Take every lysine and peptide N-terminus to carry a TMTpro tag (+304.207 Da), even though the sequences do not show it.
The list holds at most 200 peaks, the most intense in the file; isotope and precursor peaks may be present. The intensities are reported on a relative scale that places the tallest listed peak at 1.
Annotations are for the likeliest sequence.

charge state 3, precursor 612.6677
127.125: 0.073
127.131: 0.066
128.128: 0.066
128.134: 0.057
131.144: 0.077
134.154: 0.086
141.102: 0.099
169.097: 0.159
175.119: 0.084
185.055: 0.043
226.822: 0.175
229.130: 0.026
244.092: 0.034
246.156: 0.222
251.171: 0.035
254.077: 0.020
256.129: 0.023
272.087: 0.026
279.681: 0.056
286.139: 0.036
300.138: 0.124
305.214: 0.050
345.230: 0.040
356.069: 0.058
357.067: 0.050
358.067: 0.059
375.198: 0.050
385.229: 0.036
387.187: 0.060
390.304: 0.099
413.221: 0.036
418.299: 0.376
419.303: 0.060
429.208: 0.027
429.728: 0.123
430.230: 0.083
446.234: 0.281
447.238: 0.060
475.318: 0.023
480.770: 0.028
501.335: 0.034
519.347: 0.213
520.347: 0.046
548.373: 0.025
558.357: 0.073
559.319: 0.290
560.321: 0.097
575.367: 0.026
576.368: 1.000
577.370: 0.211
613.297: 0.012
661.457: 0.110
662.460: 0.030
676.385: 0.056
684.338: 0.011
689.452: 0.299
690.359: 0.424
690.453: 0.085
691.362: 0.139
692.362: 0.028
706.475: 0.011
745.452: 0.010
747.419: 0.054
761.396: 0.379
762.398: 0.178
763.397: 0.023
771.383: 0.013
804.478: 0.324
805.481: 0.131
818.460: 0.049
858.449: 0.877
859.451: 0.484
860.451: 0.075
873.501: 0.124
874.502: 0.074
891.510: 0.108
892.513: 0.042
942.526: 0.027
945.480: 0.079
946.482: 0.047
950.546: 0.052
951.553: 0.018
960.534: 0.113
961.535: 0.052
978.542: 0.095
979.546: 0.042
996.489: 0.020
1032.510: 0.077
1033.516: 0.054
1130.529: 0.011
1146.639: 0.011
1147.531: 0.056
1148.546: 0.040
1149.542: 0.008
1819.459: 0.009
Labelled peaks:
576.368: b3+
858.449: y8+
859.451: y8+ iso1
690.359: y6+
761.396: y7+
418.299: b1+
804.478: b5+
689.452: b4+
559.319: y5+
446.234: y4+
246.156: y2+
519.347: b2+
577.370: b3+ iso1
762.398: y7+ iso1
169.097: internal PA
691.362: y6+ iso1
805.481: b5+ iso1
300.138: internal PAM
873.501: b6-H2O+
429.728: y8++
960.534: b7-H2O+
661.457: a4+
891.510: b6+
141.102: internal PA-CO
390.304: a1+
560.321: y5+ iso1
978.542: b7+
134.154: reporter
690.453: b4+ iso1
175.119: y1+
430.230: y8++ iso1
945.480: y9+
1032.510: y10+
131.144: reporter
860.451: y8+ iso2
874.502: b6-H2O+ iso1
127.125: reporter
558.357: b3-H2O+
128.128: reporter
127.131: reporter
447.238: y4+ iso1
387.187: internal TGID
419.303: b1+ iso1
128.134: reporter
1147.531: y11+
1033.516: y10+ iso1
950.546: a7+
961.535: b7-H2O+ iso1
305.214: tag ion
375.198: y3+
946.482: y9+ iso1
520.347: b2+ iso1
979.546: b7+ iso1
892.513: b6+ iso1
413.221: internal PAMI
286.139: internal GID
501.335: b2-H2O+
662.460: a4+ iso1
692.362: y6+ iso2
429.208: y4-NH3+
229.130: y2-NH3+
548.373: a3+
763.397: y7+ iso2
256.129: internal SPA
951.553: a7+ iso1
613.297: internal PAMIAE
1146.639: b9+
Peptide call: ITGIDSSPAMIAEAR
Probability: 0.99
Alternative assignments: nothing close
PTMs: only the fixed ones
Error: +1.6 ppm
Order taken from the database: none

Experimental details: Proteins were proteolysed with trypsin. Instrument of acquisition: Orbitrap Fusion Lumos.